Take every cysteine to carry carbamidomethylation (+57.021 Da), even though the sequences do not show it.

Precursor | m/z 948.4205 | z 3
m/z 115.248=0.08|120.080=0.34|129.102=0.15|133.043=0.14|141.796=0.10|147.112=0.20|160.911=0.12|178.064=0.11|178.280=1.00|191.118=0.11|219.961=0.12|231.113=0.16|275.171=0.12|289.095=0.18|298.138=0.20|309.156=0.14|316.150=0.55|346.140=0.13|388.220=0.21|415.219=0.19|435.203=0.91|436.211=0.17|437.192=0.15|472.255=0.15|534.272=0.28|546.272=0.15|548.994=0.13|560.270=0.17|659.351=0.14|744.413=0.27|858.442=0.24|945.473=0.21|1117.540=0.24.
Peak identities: 147.112 is y1 +K | 275.171 is y2 +Q | 435.203 is y3 +C | 534.272 is y4 +V | 744.413 is y6 +PL | 858.442 is y8 +GG | 945.473 is y9 +S | 1117.540 is y11 +GD | 316.150 is b3 +VTD | 415.219 is b4 +V | 659.351 is b6 +MI | 129.102 is y1-H2O | 298.138 is b3-H2O | 289.095 is int. CQ | 346.140 is int. DVM | 133.043 is C(cam) immonium
Proposed peptides:
1. VTDVMICAGASGVSSCMGDSGGPLVCQK: 0.90
Formula: C113H191N33O42S5
From protein: Chymotrypsinogen B (P00767)
Residues whose order the peaks leave open: V1-D3, M5-I6, C7-M17, G18-D19, P23-L24

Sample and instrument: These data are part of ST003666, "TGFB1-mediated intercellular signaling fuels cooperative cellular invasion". Source organism: Homo sapiens. Recorded for this sample: material: conditioned medium; strain: follower subpopulation. For digestion, trypsin was used. Tandem mass spectra were obtained on Thermo Orbitrap Fusion Lumos Tribrid by means of HCD fragmentation.